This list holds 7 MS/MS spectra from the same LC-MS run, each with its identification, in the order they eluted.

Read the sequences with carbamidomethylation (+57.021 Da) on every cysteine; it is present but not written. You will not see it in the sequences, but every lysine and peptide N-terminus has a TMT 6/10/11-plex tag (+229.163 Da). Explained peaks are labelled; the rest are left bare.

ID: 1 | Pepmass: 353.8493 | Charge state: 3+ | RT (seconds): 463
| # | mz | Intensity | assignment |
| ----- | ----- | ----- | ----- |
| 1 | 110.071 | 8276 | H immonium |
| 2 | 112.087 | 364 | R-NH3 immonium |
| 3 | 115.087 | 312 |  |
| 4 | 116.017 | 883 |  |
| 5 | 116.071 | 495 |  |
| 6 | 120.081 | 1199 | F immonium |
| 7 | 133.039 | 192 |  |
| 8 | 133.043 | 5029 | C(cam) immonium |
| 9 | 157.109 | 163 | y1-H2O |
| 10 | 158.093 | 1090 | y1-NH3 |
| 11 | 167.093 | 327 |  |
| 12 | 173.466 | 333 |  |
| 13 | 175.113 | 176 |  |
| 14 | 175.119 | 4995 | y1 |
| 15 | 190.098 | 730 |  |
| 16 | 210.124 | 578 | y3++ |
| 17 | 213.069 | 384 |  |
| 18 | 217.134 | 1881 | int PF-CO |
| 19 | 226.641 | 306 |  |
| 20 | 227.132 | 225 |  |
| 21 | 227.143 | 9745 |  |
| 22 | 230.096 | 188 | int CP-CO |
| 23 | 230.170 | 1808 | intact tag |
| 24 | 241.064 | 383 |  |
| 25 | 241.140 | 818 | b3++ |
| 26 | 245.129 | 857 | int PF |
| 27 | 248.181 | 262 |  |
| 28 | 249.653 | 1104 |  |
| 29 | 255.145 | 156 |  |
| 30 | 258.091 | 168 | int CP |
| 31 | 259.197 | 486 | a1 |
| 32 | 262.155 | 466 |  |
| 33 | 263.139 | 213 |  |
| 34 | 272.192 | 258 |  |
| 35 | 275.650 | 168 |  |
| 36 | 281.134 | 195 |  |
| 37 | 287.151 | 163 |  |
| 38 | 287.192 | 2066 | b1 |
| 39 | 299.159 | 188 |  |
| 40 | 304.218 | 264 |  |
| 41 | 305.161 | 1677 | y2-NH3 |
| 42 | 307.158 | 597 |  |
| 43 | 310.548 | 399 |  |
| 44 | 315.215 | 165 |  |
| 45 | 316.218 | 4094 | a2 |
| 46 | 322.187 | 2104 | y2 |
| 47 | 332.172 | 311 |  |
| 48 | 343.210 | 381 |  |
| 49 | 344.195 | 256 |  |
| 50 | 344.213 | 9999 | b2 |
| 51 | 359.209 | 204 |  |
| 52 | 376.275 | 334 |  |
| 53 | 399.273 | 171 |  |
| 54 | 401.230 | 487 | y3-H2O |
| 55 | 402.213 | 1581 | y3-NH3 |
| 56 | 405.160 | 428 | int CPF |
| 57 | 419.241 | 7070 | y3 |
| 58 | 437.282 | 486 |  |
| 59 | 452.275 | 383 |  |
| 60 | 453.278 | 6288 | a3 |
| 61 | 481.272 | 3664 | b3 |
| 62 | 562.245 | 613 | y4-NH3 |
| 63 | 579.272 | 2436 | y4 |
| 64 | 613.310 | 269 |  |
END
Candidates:
1) GGHCPFR 99%
PTMs: only the fixed ones
Backbone bonds with an ion: 6 of 6

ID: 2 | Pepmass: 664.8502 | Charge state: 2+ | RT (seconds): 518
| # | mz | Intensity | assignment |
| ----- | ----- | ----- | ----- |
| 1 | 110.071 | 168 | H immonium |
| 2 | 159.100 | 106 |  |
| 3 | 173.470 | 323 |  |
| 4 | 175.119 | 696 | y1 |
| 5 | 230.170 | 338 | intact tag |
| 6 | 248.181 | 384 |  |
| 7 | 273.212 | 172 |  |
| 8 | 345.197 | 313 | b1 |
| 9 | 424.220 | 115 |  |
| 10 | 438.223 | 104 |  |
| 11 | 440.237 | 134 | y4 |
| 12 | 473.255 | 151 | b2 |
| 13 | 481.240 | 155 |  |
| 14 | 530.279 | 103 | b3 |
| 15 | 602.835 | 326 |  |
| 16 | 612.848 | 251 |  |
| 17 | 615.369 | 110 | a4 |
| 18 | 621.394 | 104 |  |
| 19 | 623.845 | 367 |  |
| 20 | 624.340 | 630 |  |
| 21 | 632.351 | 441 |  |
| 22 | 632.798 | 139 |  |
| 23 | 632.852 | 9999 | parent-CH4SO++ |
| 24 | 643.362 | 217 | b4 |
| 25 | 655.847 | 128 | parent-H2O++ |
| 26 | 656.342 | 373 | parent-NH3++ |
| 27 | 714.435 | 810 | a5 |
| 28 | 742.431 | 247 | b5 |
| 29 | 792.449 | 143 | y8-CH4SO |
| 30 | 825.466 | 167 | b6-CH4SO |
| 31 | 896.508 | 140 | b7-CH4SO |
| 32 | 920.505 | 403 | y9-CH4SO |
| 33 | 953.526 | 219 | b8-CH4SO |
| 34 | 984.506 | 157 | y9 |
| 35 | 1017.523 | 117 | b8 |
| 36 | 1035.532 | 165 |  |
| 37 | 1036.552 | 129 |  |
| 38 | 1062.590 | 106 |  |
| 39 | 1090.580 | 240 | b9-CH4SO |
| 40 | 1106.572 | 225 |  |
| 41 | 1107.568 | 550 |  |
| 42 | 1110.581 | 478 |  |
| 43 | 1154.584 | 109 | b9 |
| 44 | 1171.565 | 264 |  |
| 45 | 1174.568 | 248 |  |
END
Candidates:
1) DQGLVM(ox)AGHR 90%
PTMs: oxidation on M6
Backbone bonds with an ion: 8 of 9

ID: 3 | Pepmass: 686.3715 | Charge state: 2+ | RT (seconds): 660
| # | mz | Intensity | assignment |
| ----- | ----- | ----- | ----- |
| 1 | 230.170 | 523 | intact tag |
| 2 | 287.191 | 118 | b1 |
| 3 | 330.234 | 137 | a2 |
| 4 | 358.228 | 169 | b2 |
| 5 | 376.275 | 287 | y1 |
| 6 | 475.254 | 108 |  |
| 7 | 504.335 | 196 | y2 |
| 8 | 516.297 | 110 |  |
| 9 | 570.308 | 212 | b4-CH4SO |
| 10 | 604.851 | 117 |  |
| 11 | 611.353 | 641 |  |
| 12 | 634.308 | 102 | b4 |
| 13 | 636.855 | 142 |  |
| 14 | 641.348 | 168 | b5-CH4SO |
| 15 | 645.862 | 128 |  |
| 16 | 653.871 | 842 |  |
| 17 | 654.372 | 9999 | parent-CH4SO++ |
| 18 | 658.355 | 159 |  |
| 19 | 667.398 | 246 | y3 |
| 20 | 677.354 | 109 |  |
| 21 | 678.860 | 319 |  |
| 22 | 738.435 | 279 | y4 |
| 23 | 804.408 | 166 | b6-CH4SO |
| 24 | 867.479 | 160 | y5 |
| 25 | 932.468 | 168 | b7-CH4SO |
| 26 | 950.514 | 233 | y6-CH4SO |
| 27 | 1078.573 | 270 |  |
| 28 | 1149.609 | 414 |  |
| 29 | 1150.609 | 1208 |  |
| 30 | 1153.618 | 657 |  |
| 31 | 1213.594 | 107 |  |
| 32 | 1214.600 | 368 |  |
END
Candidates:
1) GAM(ox)EAYQK 90%
PTMs: oxidation on M3
Backbone bonds with an ion: 7 of 7

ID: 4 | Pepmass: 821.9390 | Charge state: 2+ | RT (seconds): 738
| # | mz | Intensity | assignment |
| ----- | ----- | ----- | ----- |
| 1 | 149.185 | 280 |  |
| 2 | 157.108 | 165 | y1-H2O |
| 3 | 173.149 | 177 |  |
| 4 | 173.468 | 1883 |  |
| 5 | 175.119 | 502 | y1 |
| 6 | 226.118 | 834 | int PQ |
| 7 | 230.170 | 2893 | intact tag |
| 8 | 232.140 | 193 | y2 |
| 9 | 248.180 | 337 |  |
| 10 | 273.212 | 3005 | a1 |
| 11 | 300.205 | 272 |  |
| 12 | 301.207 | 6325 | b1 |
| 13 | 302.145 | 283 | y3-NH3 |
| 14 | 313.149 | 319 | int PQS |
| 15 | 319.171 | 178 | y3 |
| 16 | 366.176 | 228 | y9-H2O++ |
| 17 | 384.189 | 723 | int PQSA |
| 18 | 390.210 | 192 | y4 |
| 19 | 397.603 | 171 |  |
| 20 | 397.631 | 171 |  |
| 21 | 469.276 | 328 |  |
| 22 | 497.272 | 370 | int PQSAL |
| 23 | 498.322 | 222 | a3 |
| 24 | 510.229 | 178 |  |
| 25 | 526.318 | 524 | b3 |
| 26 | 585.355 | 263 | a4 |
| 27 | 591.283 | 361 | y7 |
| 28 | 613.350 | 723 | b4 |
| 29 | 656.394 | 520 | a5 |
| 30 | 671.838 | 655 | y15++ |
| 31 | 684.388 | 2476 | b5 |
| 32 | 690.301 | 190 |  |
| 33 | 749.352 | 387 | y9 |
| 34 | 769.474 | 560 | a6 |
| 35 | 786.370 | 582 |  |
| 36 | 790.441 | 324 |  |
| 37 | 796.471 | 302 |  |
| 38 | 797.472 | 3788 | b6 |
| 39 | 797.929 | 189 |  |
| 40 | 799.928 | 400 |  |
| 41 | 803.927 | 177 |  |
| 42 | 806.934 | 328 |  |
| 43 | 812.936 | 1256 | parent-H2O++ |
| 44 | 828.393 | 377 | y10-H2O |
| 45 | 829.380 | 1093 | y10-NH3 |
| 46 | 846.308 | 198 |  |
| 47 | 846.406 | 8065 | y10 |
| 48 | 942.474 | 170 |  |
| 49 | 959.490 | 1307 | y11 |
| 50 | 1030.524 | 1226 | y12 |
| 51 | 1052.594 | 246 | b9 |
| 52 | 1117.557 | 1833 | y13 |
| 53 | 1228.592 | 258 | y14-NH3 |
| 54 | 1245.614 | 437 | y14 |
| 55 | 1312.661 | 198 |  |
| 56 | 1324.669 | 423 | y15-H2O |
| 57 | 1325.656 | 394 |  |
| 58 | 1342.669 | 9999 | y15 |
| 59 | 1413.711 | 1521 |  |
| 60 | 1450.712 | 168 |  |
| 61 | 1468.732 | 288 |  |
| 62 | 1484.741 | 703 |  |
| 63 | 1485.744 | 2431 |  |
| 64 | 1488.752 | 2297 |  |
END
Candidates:
1) APQSALPGTGSGASGR 99%
PTMs: only the fixed ones
Backbone bonds with an ion: 12 of 15

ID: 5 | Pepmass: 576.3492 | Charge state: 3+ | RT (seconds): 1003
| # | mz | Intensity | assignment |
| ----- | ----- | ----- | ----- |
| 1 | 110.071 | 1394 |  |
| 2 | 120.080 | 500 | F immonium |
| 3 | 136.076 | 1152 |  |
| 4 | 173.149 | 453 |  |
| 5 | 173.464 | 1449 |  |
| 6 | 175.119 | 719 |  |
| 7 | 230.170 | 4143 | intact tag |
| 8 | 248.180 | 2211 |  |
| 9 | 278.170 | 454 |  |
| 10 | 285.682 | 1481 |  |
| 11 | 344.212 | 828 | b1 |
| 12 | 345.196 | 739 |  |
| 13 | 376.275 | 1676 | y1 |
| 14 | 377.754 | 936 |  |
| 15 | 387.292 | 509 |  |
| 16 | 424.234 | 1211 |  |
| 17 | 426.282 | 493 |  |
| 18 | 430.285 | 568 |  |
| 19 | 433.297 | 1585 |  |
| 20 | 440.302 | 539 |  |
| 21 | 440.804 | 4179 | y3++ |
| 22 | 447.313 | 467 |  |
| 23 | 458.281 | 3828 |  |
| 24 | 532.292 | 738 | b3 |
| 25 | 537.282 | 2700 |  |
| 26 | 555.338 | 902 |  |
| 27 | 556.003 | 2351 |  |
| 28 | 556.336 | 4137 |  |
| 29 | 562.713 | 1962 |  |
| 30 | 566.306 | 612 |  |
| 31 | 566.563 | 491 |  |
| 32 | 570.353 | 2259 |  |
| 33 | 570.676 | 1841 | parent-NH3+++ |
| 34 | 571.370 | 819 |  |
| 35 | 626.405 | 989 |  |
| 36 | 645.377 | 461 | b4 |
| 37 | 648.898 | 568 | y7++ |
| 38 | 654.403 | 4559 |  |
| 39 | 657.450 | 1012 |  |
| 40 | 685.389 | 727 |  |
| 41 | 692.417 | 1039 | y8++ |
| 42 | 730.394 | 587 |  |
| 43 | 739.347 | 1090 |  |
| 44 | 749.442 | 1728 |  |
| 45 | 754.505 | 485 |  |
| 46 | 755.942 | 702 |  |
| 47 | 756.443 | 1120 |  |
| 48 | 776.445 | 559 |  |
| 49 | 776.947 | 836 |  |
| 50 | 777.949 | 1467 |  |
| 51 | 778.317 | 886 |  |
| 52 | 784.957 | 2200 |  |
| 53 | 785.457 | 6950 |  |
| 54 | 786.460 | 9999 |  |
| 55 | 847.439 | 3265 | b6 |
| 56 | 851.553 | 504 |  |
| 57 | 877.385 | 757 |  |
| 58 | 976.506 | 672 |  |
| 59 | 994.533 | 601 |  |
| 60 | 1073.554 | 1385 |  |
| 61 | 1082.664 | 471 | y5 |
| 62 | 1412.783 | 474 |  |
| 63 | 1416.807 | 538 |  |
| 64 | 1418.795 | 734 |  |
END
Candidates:
1) NSTISDFKK 99%
PTMs: only the fixed ones
Backbone bonds with an ion: 6 of 8

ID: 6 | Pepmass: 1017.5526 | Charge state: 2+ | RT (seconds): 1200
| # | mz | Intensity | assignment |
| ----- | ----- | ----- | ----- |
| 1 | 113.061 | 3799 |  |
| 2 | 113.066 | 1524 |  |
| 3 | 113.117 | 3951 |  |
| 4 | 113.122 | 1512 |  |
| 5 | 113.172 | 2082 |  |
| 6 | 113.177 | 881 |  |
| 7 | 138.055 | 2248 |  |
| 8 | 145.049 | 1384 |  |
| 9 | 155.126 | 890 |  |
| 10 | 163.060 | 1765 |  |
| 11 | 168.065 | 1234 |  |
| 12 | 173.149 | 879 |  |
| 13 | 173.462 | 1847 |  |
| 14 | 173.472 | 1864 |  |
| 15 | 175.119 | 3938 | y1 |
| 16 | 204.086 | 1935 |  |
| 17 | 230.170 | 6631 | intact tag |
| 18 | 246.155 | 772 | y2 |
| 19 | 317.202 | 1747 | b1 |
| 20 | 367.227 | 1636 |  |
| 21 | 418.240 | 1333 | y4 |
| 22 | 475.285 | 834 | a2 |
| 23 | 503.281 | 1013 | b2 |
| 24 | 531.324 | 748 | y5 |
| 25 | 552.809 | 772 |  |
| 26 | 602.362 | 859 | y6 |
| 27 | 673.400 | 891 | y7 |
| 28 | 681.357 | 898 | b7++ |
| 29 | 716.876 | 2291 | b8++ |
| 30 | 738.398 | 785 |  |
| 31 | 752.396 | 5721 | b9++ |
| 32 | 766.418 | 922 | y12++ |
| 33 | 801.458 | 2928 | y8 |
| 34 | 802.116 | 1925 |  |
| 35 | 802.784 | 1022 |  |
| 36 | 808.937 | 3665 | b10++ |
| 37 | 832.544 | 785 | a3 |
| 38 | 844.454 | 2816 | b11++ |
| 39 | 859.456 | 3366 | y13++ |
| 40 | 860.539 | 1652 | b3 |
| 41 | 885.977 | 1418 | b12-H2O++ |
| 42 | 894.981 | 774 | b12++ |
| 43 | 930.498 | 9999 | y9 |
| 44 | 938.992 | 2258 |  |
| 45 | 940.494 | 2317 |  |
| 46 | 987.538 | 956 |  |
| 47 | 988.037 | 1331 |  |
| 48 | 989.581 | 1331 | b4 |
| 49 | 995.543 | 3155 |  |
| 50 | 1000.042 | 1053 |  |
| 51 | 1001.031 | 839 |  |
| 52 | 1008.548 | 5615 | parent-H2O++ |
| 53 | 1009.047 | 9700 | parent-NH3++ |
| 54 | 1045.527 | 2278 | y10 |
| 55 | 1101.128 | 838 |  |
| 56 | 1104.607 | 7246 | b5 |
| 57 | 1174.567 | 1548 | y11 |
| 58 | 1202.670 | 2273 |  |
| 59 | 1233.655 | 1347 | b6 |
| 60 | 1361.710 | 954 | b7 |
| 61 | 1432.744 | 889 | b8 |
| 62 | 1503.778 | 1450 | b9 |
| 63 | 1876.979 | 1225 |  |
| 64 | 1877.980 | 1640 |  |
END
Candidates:
1) SWKEDEQAAIATAR 99%
PTMs: only the fixed ones
Backbone bonds with an ion: 13 of 13

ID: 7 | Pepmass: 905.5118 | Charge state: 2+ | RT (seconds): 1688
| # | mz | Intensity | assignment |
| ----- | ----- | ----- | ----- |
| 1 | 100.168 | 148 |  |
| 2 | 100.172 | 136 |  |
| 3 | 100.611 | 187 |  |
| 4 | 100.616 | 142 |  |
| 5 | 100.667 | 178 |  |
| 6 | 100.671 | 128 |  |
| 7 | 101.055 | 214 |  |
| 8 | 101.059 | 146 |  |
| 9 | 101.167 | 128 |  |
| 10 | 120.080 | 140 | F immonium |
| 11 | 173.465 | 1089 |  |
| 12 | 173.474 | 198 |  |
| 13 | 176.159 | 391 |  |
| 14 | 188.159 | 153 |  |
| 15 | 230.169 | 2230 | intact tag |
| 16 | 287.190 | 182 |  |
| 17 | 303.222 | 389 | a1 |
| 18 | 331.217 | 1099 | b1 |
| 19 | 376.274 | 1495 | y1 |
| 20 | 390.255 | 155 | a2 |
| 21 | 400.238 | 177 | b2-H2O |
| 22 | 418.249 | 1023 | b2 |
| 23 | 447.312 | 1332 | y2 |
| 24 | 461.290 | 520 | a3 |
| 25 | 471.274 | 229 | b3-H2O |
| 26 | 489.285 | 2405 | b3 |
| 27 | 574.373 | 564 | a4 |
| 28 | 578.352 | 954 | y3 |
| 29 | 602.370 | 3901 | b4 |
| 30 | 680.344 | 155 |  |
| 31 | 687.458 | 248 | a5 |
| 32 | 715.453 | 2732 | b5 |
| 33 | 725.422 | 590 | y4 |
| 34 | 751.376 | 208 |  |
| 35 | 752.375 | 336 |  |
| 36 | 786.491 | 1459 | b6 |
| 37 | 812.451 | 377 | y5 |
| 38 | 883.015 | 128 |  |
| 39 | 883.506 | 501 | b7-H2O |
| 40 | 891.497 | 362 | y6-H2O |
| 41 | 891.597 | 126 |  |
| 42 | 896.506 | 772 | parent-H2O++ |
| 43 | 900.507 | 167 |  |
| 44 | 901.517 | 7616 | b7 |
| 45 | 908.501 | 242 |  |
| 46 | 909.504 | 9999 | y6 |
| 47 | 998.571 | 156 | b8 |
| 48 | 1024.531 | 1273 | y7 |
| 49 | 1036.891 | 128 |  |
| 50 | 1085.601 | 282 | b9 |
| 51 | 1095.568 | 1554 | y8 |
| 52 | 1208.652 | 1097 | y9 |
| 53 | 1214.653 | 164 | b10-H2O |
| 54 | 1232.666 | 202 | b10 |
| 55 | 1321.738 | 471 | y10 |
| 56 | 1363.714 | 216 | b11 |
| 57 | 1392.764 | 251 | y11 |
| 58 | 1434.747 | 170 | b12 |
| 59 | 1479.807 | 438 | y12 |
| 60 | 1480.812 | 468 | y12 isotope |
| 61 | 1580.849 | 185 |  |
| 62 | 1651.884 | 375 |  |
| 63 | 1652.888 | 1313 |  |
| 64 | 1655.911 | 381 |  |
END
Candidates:
1) TSALLADPSFMAK 99%
PTMs: only the fixed ones
Backbone bonds with an ion: 12 of 12

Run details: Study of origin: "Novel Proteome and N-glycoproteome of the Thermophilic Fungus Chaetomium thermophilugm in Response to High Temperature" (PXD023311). Source organism: Thermochaetoides thermophila. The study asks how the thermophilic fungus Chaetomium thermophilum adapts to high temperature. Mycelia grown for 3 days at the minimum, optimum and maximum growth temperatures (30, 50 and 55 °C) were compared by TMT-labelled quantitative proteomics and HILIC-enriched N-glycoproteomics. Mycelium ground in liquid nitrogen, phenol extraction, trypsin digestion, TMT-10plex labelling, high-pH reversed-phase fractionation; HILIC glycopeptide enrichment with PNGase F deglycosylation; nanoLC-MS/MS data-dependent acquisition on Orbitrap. Experimental condition: strain: CGMCC 3.17990; material: mycelium; medium: CCM medium; time: 3 days growth; temperature: 30, 50 and 55 °C mixed in one TMT set; fraction: 15. The digest was prepared with trypsin. MS2 spectra: HCD, acquired on Q Exactive Plus.